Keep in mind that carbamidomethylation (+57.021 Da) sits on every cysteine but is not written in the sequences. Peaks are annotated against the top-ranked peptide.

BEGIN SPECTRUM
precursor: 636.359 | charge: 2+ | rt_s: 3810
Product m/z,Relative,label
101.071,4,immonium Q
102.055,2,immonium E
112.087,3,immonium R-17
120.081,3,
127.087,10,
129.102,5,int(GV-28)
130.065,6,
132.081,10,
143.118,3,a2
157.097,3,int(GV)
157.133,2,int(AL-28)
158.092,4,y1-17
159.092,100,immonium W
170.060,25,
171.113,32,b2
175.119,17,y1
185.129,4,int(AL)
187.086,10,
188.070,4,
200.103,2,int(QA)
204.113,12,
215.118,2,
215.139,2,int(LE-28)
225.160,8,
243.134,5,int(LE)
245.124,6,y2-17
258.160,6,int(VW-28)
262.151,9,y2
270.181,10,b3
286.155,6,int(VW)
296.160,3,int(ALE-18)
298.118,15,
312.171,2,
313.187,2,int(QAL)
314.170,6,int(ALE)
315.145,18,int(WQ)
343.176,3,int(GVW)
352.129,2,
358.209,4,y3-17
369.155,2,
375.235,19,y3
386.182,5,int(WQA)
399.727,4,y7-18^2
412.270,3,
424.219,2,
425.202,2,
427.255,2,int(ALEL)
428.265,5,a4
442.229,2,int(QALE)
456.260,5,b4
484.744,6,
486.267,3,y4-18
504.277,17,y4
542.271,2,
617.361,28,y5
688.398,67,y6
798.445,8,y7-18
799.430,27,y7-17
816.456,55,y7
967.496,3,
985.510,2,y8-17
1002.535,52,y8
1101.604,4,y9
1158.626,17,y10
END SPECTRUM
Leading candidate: IGVWQALELSR, probability 99%
Molecular formula: C58H94N16O16
Calculated mass: 1270.7034 Da
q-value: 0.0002
Residues whose order the peaks leave open: none

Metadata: The sample was taken from Synechococcus elongatus PCC 7942 = FACHB-805. The sample: strain: PCC 7942; material: isolated thylakoid membranes; genotype: wild type; medium: BG11; treatment: growth light (40 µmol photons m-2 s-1); time: 14 days. Proteins were cut into peptides with trypsin. The instrument in this experiment was Q Exactive.